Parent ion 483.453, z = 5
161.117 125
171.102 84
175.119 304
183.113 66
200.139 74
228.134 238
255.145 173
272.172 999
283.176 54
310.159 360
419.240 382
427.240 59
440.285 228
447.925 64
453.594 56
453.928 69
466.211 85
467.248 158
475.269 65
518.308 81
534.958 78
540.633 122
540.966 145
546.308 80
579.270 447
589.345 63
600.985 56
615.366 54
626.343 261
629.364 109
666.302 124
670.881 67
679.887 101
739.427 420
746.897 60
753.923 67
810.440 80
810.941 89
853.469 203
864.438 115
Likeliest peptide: KYKGFRVQIHTFNQSC[Carbamidomethyl]FPR (prob. 90%)
Modified residues: carbamidomethylation on C16 | Elemental formula: C110H165N33O27S | Matched intensity: 55% | Neutral mass: 2412.229 Da | Residues the ladder does not order: K1-H10, F12-N13
Annotation:
y1 175.12
y2 272.17
y3 419.24
y4 579.27
y5 666.30
b10^2+ 629.36
b11^2+ 679.89
b11^3+ 453.59
b13^2+ 810.44
b13^3+ 540.63
y2-NH3 255.15
b11-H2O^2+ 670.88
internal VQ-CO 200.14
internal VQ 228.13
b11^3+ isotope 453.93
b13^3+ isotope 540.97
b13^2+ isotope 810.94

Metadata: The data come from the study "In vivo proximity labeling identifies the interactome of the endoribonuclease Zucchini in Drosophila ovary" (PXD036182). Organism of origin: Drosophila melanogaster. Sample conditions: material: ovary; genotype: transgenic Zucchini-TurboID; treatment: bait: Zucchini-TurboID; extract: streptavidin-enriched biotinylated peptides. Enzyme used for proteolysis: trypsin. Spectra were acquired by HCD fragmentation; the instrument was Orbitrap Eclipse.